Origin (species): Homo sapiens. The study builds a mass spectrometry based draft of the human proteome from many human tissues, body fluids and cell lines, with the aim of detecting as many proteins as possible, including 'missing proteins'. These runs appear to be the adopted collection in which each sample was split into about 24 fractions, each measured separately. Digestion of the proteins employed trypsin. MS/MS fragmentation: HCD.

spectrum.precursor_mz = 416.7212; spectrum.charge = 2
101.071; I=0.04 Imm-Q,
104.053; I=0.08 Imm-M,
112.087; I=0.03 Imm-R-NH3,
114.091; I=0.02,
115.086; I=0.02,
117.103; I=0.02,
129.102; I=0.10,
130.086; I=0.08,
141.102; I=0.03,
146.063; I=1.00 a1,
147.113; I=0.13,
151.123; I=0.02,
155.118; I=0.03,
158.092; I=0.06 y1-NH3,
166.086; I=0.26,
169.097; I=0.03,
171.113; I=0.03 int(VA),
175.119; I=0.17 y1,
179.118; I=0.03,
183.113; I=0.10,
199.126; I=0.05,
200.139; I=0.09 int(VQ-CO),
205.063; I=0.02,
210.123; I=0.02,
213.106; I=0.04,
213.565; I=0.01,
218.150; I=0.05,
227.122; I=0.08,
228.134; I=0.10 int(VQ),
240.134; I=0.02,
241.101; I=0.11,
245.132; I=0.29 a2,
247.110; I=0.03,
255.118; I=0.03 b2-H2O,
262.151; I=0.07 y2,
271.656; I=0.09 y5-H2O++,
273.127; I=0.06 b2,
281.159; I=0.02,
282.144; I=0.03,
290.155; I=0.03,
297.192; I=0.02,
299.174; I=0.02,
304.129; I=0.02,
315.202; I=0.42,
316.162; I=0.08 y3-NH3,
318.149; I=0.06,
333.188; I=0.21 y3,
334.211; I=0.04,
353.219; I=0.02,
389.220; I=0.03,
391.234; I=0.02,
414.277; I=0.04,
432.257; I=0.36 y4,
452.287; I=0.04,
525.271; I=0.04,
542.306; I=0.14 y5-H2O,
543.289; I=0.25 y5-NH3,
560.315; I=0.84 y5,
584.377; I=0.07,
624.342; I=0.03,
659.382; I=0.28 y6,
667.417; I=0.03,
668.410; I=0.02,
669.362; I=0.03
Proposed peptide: [+42.0106]-MVQVASR (0.99)
Mods: acetylation on the N-terminus; Molecular formula: C34H61N11O11S; Monoisotopic mass: 831.4273 Da; Mass error: +0.7 ppm; Explained intensity: 65%; Backbone bonds with an ion: 6 of 6; Protein: Xanthine dehydrogenase/oxidase (XDH, P47989); Residues: 1047-1053; Organism: Homo sapiens; Observed mass: 831.428 Da; Stretches of unproven order: none